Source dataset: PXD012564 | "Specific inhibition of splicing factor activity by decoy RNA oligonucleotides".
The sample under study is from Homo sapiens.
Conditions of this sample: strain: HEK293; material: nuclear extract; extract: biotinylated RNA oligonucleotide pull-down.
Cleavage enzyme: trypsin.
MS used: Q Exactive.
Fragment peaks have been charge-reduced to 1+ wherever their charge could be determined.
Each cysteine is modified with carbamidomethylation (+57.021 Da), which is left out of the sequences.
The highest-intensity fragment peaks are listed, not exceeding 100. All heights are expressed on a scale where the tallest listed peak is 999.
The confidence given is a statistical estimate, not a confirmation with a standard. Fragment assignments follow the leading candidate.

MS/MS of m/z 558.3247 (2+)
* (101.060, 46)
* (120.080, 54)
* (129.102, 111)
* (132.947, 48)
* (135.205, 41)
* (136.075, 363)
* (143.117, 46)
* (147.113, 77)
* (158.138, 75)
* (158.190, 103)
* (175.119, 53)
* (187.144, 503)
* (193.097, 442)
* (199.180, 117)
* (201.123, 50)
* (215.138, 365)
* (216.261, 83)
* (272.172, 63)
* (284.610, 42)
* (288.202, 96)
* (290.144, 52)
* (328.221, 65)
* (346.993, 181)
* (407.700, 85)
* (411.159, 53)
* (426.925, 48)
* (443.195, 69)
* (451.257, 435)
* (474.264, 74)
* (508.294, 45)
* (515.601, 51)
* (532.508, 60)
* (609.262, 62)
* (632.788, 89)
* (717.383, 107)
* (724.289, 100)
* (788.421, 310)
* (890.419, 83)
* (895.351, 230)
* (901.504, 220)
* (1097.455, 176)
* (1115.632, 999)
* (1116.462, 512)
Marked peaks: 175.119 = y1; 288.202 = y2; 474.264 = y4; 717.383 = y6; 788.421 = y7; 901.504 = y8; 451.257 = y8(2+); 215.138 = b2; 328.221 = b3; 187.144 = a2; 1115.632 = precursor
Top candidate: TLLADKGEIR
How sure: very strong
Mods: none
Formula: C48H86N14O16
Mass error: +0.2 ppm
Backbone bonds with an ion: 6 of 9
Measured neutral mass: 1114.635 Da
Order not shown by the fragments: T1-L2, D5-K6, G7-E8